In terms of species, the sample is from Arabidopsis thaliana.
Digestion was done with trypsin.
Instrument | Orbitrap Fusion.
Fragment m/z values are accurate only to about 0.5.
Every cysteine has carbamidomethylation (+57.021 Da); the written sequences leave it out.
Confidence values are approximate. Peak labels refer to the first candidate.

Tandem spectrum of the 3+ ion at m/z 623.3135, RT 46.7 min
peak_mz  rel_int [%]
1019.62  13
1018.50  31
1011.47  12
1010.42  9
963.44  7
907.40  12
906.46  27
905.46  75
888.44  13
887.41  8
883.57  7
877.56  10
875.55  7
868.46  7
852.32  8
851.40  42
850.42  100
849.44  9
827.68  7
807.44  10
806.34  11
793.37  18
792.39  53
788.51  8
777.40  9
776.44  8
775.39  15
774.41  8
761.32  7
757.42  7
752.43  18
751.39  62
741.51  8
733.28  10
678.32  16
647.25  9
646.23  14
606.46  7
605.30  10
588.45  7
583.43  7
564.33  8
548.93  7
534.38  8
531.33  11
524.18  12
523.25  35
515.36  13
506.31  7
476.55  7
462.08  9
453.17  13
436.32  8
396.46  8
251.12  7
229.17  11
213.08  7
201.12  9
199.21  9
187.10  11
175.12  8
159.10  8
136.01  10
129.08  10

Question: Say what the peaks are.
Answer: y1 +R at 175.12, y3 +CT at 436.32, y4 +S at 523.25, y6 +EV at 751.39, y7 +V at 850.42, y8 +I at 963.44, y13^2 at 777.40, b5 at 515.36, b6 +Y at 678.32, b7 +N at 792.39, b8 +L at 905.46, b8^2 at 453.17, b9 +I at 1018.50, y4-NH3 at 506.31, y5-NH3 at 605.30, b7-H2O at 774.41, b7-NH3 at 775.39, b8-H2O at 887.41, b8-NH3 at 888.44, imm. Y at 136.01, y4 isotope at 524.18, y6 isotope at 752.43, b7-NH3 isotope at 776.44, b7 isotope at 793.37, y7 isotope at 851.40, b8 isotope at 906.46, b9 isotope at 1019.62

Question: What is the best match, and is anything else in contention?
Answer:
#1 KGEEAYNLIVEVSCTR (prob. 99%)

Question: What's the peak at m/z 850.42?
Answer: The peak at m/z 850.42 belongs to y7, i.e. the last 7 residues (VEVSCTR), charge 1+.

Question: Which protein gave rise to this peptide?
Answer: Annexin D4 (ANN4, Q9ZVJ6), residues 101 to 116 (not unique: other genes encoding it, 3).

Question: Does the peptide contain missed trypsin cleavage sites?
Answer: Total missed: 1 (after K1).